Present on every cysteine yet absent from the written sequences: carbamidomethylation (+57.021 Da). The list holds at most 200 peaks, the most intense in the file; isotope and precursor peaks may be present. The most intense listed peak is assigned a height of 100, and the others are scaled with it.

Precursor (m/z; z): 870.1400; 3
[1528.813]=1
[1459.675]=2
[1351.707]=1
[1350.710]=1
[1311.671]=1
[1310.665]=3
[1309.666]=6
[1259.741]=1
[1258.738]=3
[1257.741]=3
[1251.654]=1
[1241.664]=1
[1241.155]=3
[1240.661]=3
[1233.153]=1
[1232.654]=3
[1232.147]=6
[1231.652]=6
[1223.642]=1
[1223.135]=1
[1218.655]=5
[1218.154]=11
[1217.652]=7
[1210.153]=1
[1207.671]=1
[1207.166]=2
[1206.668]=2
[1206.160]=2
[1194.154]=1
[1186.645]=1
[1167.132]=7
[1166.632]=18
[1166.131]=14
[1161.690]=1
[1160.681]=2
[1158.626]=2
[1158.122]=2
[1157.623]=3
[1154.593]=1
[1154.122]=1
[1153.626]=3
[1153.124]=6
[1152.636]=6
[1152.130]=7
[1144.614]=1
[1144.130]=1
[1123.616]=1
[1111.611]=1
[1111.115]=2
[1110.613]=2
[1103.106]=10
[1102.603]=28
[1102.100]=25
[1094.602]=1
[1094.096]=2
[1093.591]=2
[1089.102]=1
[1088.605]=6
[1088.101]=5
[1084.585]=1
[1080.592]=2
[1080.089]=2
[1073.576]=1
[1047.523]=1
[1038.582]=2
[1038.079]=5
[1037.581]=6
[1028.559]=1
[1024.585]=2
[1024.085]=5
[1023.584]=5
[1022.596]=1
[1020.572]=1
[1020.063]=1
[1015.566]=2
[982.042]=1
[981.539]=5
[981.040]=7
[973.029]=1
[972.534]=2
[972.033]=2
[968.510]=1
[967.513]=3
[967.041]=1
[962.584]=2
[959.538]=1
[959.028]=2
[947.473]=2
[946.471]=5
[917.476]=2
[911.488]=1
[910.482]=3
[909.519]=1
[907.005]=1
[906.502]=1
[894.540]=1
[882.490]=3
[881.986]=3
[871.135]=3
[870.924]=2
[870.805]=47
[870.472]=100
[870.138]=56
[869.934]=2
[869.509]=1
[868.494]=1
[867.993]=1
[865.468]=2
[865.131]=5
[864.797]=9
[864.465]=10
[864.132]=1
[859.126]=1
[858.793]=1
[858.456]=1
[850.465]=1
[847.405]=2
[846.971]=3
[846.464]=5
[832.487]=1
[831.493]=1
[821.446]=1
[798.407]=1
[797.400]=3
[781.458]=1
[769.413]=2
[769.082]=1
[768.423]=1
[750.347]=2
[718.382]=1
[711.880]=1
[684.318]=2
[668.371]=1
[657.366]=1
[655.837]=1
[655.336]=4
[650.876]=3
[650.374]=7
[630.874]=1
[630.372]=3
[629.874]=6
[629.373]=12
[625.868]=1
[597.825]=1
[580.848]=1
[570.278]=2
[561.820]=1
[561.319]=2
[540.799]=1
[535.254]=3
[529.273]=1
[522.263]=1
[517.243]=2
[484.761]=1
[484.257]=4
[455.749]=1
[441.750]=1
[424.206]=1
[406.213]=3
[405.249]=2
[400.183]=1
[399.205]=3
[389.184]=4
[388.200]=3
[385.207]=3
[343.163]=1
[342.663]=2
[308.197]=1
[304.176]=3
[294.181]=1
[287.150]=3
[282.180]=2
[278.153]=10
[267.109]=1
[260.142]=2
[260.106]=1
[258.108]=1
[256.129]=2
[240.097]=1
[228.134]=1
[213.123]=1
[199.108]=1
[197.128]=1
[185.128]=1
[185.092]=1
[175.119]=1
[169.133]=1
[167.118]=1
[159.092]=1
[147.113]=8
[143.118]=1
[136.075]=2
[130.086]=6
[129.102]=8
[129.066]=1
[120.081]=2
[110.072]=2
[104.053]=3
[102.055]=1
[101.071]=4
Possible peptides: {"FRHENIIGINDIIRAPTIEQMK": 0.99}
Modifications: none
Molecular formula: C115H190N34O33S
Precursor error: +1.0 ppm
Source protein: Mitogen-activated protein kinase 1 (MAPK1, P28482)
Organism: Homo sapiens
Neutral mass: 2607.398 Da
Residues the ladder does not order: F1-R2, P16-T17
Ions assigned: 101.071 imm(Q), 102.055 imm(E), 104.053 imm(M), 110.072 imm(H), 120.081 imm(F), 129.102 y1-H2O, 130.086 y1-NH3, 147.113 y1, 199.108 int. PT, 228.134 int. NI, 240.097 int. EQ-H2O, 258.108 int. EQ, 260.106 int. QM, 260.142 y2-H2O, 267.109 int. HE, 278.153 y2, 287.150 b2-NH3, 304.176 b2, 342.663 b5(2+), 343.163 int. IND, 388.200 y3-H2O, 389.184 y3-NH3, 399.205 b6(2+), 400.183 int. GIND, 406.213 y3, 424.206 b3-NH3, 455.749 b7(2+), 484.257 b8(2+), 484.761 b8(2+)+i, 517.243 y4-H2O, 535.254 y4, 540.799 b9(2+), 570.278 b4, 597.825 b10(2+), 650.374 y11(2+), 650.876 y11(2+)+i, 655.336 b11(2+), 655.837 b11(2+)+i, 684.318 b5, 711.880 b12(2+), 768.423 b13(2+), 769.082 y20(3+), 769.413 a6, 797.400 b6, 798.407 b6+i, 821.446 y14(2+), 846.464 b14(2+), 846.971 b14(2+)+i, 864.132 p-H2O(3+), 864.465 p-NH3(3+), 864.797 p-NH3(3+)+i, 865.131 p-NH3(3+)+2i, 865.468 p-NH3(3+)+3i, 870.138 p(3+), 870.472 p(3+)+i, 870.805 p(3+)+2i, 871.135 p(3+)+3i, 881.986 b15(2+), 882.490 a7, 906.502 y16(2+), 907.005 y16(2+)+i, 910.482 b7, 911.488 b7+i, 917.476 y8, 967.513 b8, 968.510 b8+i, 972.033 b17-H2O(2+), 972.534 b17-H2O(2+)+i, 973.029 b17-H2O(2+)+2i, 981.040 b17(2+), 981.539 b17(2+)+i, 982.042 b17(2+)+2i, 1020.063 y18(2+), 1020.572 y18(2+)+i, 1037.581 b18(2+), 1038.079 b18(2+)+i, 1038.582 b18(2+)+2i, 1073.576 y9, 1084.585 y19(2+), 1093.591 b19-NH3(2+), 1094.096 b19-NH3(2+)+i, 1094.602 b19-NH3(2+)+2i, 1102.100 b19(2+), 1102.603 b19(2+)+i, 1103.106 b19(2+)+2i, 1144.614 y20-NH3(2+), 1157.623 b20-NH3(2+), 1158.122 b20-NH3(2+)+i, 1158.626 b20-NH3(2+)+2i, 1166.131 b20(2+), 1166.632 b20(2+)+i, 1167.132 b20(2+)+2i, 1186.645 y10, 1223.135 b21-NH3(2+), 1223.642 b21-NH3(2+)+i, 1231.652 b21(2+), 1232.147 b21(2+)+i, 1232.654 b21(2+)+2i, 1233.153 b21(2+)+3i, 1309.666 b11, 1310.665 b11+i, 1311.671 b11+2i, 1528.813 y13

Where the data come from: Organism of origin: Homo sapiens. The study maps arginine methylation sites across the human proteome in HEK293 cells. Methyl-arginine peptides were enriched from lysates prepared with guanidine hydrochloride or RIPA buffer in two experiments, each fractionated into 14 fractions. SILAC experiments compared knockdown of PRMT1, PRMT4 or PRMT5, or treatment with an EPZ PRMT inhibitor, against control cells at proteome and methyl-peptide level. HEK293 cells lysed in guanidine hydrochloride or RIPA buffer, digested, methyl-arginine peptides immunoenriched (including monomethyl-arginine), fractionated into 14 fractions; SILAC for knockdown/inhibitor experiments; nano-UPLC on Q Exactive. Experimental condition: strain: HEK293; material: cells; extract: total proteome; method: SILAC labelling; fraction: 08. Cleaved with trypsin. The spectra were recorded with HCD fragmentation.